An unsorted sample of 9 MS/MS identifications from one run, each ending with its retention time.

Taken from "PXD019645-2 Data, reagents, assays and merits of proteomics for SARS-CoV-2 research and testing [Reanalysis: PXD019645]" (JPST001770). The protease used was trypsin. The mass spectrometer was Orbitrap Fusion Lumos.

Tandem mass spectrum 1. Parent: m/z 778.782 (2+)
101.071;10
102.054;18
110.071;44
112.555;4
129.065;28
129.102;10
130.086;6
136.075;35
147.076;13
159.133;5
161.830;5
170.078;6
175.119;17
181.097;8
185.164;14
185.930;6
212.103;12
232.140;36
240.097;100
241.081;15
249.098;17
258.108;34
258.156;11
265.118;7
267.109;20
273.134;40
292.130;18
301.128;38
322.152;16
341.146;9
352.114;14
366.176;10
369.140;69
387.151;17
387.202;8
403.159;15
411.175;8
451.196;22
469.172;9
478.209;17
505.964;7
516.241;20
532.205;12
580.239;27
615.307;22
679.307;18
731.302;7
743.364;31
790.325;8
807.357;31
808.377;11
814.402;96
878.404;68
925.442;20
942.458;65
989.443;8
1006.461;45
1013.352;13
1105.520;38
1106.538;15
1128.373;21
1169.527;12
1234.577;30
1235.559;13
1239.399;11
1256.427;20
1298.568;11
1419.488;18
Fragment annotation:
175.119: y1
232.140: y2
478.209: y4
1013.352: y8
1128.373: y9
1256.427: y10
1419.488: y11
301.128: b2
1239.399: y10-NH3
411.175: b3-H2O
273.134: a2
101.071: Imm-Q
102.054: Imm-E
110.071: Imm-H
136.075: Imm-Y
Candidate: HYQDC(+57.02)MEDMDGR
Confidence: near certain, 99%
Competing matches: nothing close
Probably mixed in: EQEYQAQVEEM(+15.99)R/2 at m/z 778.34, with b2 258.108, y2 322.152, b3 387.151, y3 451.196, y4 580.239, y5 679.307, y7 878.404, y8 1006.461, y9 1169.527, y10 1298.568
RT: 5.6 min

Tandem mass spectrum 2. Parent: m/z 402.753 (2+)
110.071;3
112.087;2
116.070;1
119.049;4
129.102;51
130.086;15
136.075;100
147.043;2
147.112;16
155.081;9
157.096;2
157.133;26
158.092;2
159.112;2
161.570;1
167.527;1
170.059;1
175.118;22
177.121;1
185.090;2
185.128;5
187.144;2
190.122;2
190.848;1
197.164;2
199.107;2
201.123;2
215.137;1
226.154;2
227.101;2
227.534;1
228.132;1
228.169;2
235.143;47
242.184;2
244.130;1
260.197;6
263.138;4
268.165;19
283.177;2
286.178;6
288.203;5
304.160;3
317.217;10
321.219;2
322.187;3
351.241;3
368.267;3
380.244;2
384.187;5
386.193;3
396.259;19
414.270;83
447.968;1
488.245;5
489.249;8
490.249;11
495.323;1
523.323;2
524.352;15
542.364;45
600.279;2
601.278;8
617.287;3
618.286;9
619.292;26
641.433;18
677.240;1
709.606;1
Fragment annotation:
147.112: y1
260.197: y2
317.217: y3
414.270: y4
542.364: y5
641.433: y6
321.219: y6(2+)
263.138: b2
129.102: y1-H2O
130.086: y1-NH3
242.184: y2-H2O
396.259: y4-H2O
235.143: a2
155.081: int. PG
226.154: int. KP
228.169: int. VK
268.165: int. PGL
283.177: int. KPG
136.075: Imm-Y
Candidate: YVKPGLK
Confidence: near certain, 99%
Competing matches: nothing close
RT: 4.1 min

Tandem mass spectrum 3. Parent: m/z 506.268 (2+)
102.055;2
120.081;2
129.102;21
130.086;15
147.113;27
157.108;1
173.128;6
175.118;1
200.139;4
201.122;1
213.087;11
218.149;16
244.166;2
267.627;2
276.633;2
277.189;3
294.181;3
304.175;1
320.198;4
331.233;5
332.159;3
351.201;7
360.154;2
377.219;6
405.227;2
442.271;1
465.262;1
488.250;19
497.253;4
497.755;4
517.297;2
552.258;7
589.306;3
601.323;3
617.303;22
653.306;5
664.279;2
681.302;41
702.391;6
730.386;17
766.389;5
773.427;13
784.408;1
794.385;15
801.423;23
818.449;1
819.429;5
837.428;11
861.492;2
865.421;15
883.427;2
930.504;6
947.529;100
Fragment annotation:
147.113: y1
218.149: y2
331.233: y3
304.175: b2
405.227: b3
552.258: b4
276.633: b4(2+)
681.302: b5
794.385: b6
865.421: b7
129.102: y1-H2O
130.086: y1-NH3
200.139: y2-H2O
201.122: y2-NH3
589.306: y5-H2O
267.627: b4-H2O(2+)
617.303: b5-CH4SO
664.279: b5-NH3
730.386: b6-CH4SO
801.423: b7-CH4SO
653.306: a5
766.389: a6
837.428: a7
497.755: parent-NH3(2+)
102.055: Imm-E
120.081: Imm-F
Candidate: RFTM(+15.99)ELAK
Confidence: near certain, 99%
Competing matches: nothing close
RT: 4.8 min

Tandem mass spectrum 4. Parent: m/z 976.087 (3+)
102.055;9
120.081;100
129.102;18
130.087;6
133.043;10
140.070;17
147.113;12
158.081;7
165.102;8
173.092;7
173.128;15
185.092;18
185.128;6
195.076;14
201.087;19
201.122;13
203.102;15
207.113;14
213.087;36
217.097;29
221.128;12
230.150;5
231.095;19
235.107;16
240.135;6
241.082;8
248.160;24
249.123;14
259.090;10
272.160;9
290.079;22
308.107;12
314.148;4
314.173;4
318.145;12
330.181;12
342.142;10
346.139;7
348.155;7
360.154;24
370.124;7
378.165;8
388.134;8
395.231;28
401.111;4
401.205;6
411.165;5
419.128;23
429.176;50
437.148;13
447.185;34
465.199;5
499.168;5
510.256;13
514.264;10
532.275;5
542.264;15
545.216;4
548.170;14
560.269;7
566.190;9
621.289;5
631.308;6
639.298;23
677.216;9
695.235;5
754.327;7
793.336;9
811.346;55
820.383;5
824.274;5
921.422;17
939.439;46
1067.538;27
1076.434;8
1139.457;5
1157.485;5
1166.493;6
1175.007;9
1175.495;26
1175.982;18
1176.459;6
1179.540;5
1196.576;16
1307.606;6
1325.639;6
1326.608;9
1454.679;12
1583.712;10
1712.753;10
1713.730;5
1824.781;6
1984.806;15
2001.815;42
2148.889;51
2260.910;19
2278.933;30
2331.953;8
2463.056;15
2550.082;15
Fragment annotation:
147.113: y1
248.160: y2
395.231: y3
510.256: y4
639.298: y5
754.327: y6
811.346: y7
939.439: y8
1067.538: y9
1196.576: y10
1325.639: y11
1454.679: y12
1583.712: y13
1712.753: y14
2001.815: y16
2148.889: y17
1139.457: y18(2+)
1175.007: y19(2+)
231.095: b2
378.165: b3
465.199: b4
129.102: y1-H2O
130.087: y1-NH3
230.150: y2-H2O
621.289: y5-H2O
793.336: y7-H2O
921.422: y8-H2O
1179.540: y10-NH3
1307.606: y11-H2O
1824.781: y15-NH3
1984.806: y16-NH3
2260.910: y18-NH3
2331.953: y19-NH3
1166.493: y19-NH3(2+)
213.087: b2-H2O
360.154: b3-H2O
447.185: b4-H2O
560.269: b5-H2O
631.308: b6-H2O
102.055: a1
203.102: a2
173.092: int. AE-CO
173.128: int. SL-CO
185.128: int. LA
201.087: int. AE
201.122: int. SL
207.113: int. FS-CO
217.097: int. FS-H2O
221.128: int. TF-CO
235.107: int. FS
249.123: int. TF
272.160: int. SLA
290.079: int. C(+57.02)E
308.107: int. FC(+57.02)
314.173: int. LAE
348.155: int. AEF
370.124: int. EEE-H2O
388.134: int. EEE
401.205: int. SLAE
437.148: int. EFC(+57.02)
566.190: int. EFC(+57.02)E
120.081: Imm-F
133.043: Imm-C(cam)
Candidate: ETFSLAEFC(+57.02)EEEEEEKKGDEDFTK
Confidence: near certain, 99%
Competing matches: nothing close
RT: 11.2 min

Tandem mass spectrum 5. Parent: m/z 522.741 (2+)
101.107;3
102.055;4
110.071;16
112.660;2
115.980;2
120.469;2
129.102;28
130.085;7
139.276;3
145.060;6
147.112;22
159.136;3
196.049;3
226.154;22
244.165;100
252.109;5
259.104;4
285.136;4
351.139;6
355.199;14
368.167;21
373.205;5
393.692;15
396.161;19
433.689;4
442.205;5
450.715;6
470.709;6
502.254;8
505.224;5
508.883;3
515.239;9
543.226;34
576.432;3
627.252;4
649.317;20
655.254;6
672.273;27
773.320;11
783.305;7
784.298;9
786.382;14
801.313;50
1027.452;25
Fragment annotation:
147.112: y1
244.165: y2
373.205: y3
502.254: y4
649.317: y5
786.382: y6
393.692: y6(2+)
450.715: y7(2+)
145.060: b2
259.104: b3
396.161: b4
543.226: b5
672.273: b6
801.313: b7
129.102: y1-H2O
130.085: y1-NH3
226.154: y2-H2O
355.199: y3-H2O
442.205: y7-NH3(2+)
470.709: y8-NH3(2+)
655.254: b6-NH3
783.305: b7-H2O
784.298: b7-NH3
368.167: a4
773.320: a7
252.109: int. NH
285.136: int. HF
101.107: Imm-K
102.055: Imm-E
110.071: Imm-H
Candidate: SGNHFEEPK
Confidence: near certain, 99%
Competing matches: nothing close
RT: 3.5 min

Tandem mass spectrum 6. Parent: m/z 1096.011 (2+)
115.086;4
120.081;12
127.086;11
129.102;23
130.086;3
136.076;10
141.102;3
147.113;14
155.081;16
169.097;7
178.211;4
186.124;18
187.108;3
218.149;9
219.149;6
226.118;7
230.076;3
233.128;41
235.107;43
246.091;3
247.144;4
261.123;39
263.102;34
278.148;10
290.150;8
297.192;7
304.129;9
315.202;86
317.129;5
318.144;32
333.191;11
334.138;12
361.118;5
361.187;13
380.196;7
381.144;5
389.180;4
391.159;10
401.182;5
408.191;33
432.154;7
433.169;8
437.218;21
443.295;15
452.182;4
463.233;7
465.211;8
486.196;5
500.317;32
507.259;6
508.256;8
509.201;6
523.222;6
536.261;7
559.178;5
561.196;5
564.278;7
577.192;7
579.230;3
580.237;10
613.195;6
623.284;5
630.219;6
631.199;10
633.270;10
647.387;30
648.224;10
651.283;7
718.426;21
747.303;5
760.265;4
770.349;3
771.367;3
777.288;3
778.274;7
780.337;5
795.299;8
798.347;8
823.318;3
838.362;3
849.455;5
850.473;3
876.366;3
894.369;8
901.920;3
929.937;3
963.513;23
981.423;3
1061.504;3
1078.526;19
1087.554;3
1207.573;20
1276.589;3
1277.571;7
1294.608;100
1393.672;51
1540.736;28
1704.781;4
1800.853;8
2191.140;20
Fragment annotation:
147.113: y1
218.149: y2
315.202: y3
443.295: y4
500.317: y5
647.387: y6
718.426: y7
849.455: y8
963.513: y9
1078.526: y10
1207.573: y11
1294.608: y12
1393.672: y13
1540.736: y14
1800.853: y16
263.102: b2
334.138: b3
391.159: b4
651.283: b6
798.347: b7
129.102: y1-H2O
130.086: y1-NH3
297.192: y3-H2O
1061.504: y10-NH3
1276.589: y12-H2O
1277.571: y12-NH3
633.270: b6-H2O
780.337: b7-H2O
235.107: a2
623.284: a6
770.349: a7
127.086: int. GP-CO
141.102: int. PA-CO
155.081: int. GP
169.097: int. PA
186.124: int. GK
187.108: int. VS
219.149: int. FV-CO
226.118: int. AGP
230.076: int. DN
233.128: int. PY-CO
246.091: int. NM
247.144: int. FV
261.123: int. PY
317.129: int. NMA
318.144: int. GPY
333.191: int. FGK
361.118: int. DNM
389.180: int. AGPY
408.191: int. PYF
432.154: int. DNMA
465.211: int. GPYF
507.259: int. PYFV
120.081: Imm-F
136.076: Imm-Y
Candidate: DFAGPYFVSEDNMAFGKPAK
Confidence: near certain, 99%
Competing matches: nothing close
RT: 13.0 min

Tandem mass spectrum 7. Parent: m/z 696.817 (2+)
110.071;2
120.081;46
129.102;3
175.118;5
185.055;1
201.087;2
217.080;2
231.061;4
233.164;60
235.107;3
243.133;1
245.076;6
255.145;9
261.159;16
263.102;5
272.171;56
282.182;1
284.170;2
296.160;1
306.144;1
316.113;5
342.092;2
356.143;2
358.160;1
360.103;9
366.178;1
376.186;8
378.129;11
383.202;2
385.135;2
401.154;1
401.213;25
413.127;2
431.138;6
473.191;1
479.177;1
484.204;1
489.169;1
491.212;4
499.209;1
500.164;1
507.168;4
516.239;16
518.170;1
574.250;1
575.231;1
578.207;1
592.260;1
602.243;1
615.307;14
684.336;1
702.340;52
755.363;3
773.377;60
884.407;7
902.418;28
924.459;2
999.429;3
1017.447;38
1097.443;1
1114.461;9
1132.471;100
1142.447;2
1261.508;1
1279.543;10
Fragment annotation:
175.118: y1
272.171: y2
401.213: y3
516.239: y4
615.307: y5
702.340: y6
773.377: y7
902.418: y8
1017.447: y9
1132.471: y10
1279.543: y11
261.159: b2
376.186: b3
491.212: b4
255.145: y2-NH3
383.202: y3-H2O
499.209: y4-NH3
684.336: y6-H2O
755.363: y7-H2O
884.407: y8-H2O
999.429: y9-H2O
1114.461: y10-H2O
602.243: b5-H2O
233.164: a2
201.087: int. EA
217.080: int. DE-CO
231.061: int. DD
235.107: int. FD-CO
245.076: int. DE
263.102: int. FD
316.113: int. DEA
342.092: int. DDE-H2O
360.103: int. DDE
378.129: int. FDD
431.138: int. DDEA
507.168: int. FDDE
120.081: Imm-F
Candidate: LFDDEASVDEPR
Confidence: near certain, 99%
Competing matches: nothing close
RT: 9.3 min

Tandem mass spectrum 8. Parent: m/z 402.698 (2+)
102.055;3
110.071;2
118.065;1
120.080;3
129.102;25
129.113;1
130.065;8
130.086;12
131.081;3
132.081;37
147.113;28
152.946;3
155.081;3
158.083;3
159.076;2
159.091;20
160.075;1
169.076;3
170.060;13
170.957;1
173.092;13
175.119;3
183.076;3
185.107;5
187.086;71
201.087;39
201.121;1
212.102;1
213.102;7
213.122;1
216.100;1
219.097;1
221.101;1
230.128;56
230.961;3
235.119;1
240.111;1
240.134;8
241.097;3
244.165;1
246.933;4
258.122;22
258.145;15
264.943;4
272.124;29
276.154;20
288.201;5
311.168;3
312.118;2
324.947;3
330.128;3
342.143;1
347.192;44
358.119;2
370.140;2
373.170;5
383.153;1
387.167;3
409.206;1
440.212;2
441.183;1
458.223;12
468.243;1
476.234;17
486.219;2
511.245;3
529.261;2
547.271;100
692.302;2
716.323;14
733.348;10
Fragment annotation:
147.113: y1
276.154: y2
347.192: y3
476.234: y4
547.271: y5
733.348: y6
258.122: b2
129.102: y1-H2O
130.086: y1-NH3
258.145: y2-H2O
458.223: y4-H2O
529.261: y5-H2O
716.323: y6-NH3
240.111: b2-H2O
230.128: a2
173.092: int. AE-CO
183.076: int. AE-H2O
201.087: int. AE
272.124: int. AEA
312.118: int. EAE-H2O
330.128: int. EAE
387.167: int. WAE
102.055: Imm-E
159.091: Imm-W
Candidate: AWAEAEK
Confidence: near certain, 99%
Competing matches: nothing close
RT: 4.5 min

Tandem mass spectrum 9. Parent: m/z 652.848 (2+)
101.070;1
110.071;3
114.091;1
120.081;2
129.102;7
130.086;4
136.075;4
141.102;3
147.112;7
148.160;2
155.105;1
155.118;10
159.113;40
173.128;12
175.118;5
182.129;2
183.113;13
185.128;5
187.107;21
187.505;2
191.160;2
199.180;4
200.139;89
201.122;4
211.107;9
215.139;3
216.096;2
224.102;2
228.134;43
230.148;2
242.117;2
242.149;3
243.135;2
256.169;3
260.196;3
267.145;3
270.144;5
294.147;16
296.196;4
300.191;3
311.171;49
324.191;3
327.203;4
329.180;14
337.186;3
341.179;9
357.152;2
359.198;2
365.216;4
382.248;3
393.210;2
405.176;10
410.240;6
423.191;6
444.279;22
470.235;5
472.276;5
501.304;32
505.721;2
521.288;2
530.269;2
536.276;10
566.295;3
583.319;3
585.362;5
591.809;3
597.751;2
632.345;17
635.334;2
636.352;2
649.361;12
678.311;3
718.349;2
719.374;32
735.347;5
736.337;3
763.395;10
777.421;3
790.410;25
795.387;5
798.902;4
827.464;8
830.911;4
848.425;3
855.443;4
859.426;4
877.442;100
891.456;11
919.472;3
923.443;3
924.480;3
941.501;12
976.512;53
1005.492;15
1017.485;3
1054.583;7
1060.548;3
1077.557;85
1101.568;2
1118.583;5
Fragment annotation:
147.112: y1
294.147: y2
423.191: y3
536.276: y4
649.361: y5
777.421: y6
891.456: y7
1005.492: y8
1118.583: y9
187.107: b2
300.191: b3
129.102: y1-H2O
130.086: y1-NH3
230.148: y2-CH4SO
405.176: y3-H2O
472.276: y4-CH4SO
585.362: y5-CH4SO
827.464: y7-CH4SO
941.501: y8-CH4SO
1054.583: y9-CH4SO
1101.568: y9-NH3
159.113: a2
101.070: Imm-Q
Candidate: SVLNNQLLEM(+15.99)K
Confidence: near certain, 99%
Competing matches: nothing close
RT: 9.7 min